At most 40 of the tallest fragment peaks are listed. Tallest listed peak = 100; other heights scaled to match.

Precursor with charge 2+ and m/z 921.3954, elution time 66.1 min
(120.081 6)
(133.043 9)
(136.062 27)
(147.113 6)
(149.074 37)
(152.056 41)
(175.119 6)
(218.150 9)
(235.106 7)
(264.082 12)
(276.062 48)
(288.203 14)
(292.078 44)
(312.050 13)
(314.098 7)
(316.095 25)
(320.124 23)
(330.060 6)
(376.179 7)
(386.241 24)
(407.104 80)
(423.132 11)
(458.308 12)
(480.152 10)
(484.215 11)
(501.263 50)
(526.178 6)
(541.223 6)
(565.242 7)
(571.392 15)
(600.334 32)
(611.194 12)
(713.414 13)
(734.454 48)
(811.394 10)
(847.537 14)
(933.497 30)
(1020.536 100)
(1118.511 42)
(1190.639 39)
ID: MC[Carbamidomethyl]DFGISGYLVDS[Phospho]VAK, probability 99%
Theoretical neutral mass: 1840.7777 Da; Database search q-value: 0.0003
Peak labels:
120.081  immonium F
133.043  immonium C(cam)
147.113  y1
218.150  y2
264.082  a2
276.062  int. C[Carbamidomethyl]D
292.078  b2
320.124  int. DFG
386.241  y4-H3PO4
407.104  b3
423.132  int. C[Carbamidomethyl]DF
480.152  int. C[Carbamidomethyl]DFG
484.215  y4
501.263  y5-H3PO4
600.334  y6-H3PO4
611.194  b5
713.414  y7-H3PO4
811.394  y7
933.497  y9-H3PO4
1020.536  y10-H3PO4
1118.511  y10
1190.639  y12-H3PO4

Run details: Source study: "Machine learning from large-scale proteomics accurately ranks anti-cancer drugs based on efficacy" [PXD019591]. organism=Homo sapiens. Recorded for this sample: material: cancer cell line. Digested with trypsin. What were the spectra measured on? Q Exactive Plus.